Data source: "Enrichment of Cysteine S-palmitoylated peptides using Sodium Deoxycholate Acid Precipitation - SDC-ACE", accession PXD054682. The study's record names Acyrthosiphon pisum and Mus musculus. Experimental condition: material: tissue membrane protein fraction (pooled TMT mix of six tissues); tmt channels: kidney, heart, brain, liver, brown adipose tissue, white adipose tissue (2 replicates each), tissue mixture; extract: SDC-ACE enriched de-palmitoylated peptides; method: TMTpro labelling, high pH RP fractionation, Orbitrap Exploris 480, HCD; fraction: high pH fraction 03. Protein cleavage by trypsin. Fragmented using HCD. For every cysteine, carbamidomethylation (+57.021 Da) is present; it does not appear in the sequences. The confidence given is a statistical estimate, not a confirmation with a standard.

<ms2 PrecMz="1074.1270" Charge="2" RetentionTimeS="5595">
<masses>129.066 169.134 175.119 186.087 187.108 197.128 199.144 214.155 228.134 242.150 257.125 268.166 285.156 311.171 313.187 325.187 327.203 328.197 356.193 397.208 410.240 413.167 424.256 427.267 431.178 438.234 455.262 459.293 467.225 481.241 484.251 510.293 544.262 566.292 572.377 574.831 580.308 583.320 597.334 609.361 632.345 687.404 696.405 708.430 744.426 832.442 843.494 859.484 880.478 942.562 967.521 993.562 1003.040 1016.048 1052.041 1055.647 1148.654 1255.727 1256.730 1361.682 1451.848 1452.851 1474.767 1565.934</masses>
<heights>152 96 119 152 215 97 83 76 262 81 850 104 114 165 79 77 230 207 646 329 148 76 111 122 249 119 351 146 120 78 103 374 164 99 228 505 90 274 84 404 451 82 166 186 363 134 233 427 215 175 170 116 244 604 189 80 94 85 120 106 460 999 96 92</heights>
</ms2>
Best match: AGQVVQIPVAEIVVGDIAQIK, 99%
Modified residues: none
Formula: C97H167N25O29
Theoretical neutral mass: 2146.2362 Da
Precursor error: +1.5 ppm
Intensity explained: 48%
Cleavages seen: 14 of 20
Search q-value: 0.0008
Protein: Plasma membrane calcium-transporting ATPase 2 (Atp2b2, Q9R0K7)
Protein's organism: Mus musculus
Neutral mass: 2146.239 Da
Matched peaks: 129.066 b2, 257.125 b3, 268.166 internal-PVA, 285.156 internal-GQV, 313.187 internal-IAQ, 327.203 internal-QVV, 328.197 a4, 356.193 b4, 397.208 internal-PVAE, 427.267 a5, 438.234 b5-17, 455.262 b5, 459.293 y4, 510.293 internal-PVAEI, 566.292 b6-17, 572.377 y5, 583.320 b6, 609.361 internal-PVAEIV, 687.404 y6, 696.405 b7, 744.426 y7, 843.494 y8, 942.562 y9, 1055.647 y10, 1255.727 y12, 1256.730 y12 iso1, 1451.848 y14